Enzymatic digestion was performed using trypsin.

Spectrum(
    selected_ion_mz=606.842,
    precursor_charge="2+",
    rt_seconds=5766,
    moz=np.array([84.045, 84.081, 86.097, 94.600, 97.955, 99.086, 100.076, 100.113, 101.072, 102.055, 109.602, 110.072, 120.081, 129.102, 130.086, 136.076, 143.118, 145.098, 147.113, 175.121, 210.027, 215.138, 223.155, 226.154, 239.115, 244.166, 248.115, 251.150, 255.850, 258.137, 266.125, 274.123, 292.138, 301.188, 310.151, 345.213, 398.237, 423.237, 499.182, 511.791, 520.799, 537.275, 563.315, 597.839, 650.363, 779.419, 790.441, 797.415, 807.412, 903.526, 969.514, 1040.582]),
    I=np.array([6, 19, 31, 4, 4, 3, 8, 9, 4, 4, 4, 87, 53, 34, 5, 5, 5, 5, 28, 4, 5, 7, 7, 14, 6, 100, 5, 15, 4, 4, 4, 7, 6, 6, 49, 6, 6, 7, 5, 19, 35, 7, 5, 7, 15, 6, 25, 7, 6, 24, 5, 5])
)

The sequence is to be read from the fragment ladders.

A neutral mass of 1211.669 Da follows from the precursor at m/z 606.842 with charge 2+.

y ladder as read from the C-terminus, with water plus a proton (19.018) as the base:
y1 147.113: +128.095 = K
y2 244.166: +97.053 = P
y3 345.213: +101.047 = T
y5 563.315: +218.102 = tentatively A + F, order unknown
y7 790.441: +227.126 = tentatively A + R, or L/I + N, or Q + V, order unknown
y8 903.526: +113.085 = L/I
y9 1040.582: +137.056 = H
Step from the last y ion to MH+: 172.09 = tentatively A + T, order unknown

b ladder as read from the N-terminus, with a proton (1.007) as the base:
b? 310.151: +309.144 = residues not identified by this step
b? 423.237: +113.086 = L/I
b? 537.275: +114.038 = N
b? 650.363: +113.088 = L/I
b? 797.415: +147.052 = F
b? 969.514: +172.099 = tentatively A + T, order unknown
MH+ less water exceeds the last b ion by 225.15, corresponding to tentatively K + P, order unknown

Given the precursor mass, the b ion at 797.415 and the y ion at 345.213 break bonds that are 71.06 apart: A

Partial sequence: <gap 172.09>HLNLFATPK. Read L as L or I.

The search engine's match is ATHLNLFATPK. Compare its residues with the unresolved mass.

AT accounts for the 172.09 gap (calc. 172.085).
Whole peptide: calculated 1211.666 Da, measured 1211.669.

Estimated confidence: very strong, 99%
Peak annotations:
y2 244.166
immonium H 110.072
immonium F 120.081
b3 310.151
y9++ 520.799
y1-H2O 129.102
immonium L/I 86.097
y1 147.113
y7 790.441
y8 903.526
immonium K-NH3 84.081
y9-H2O++ 511.791
b6 650.363
int. HL 251.150
y2-H2O 226.154
precursor-H2O++ 597.839
int. HL-CO 223.155
b5 537.275
b7 797.415
b4 423.237
y3 345.213
int. TH 239.115
y4-H2O 398.237
b3-H2O 292.138
b7-H2O 779.419
a2 145.098
y9 1040.582
y5 563.315
y1-NH3 130.086
b9 969.514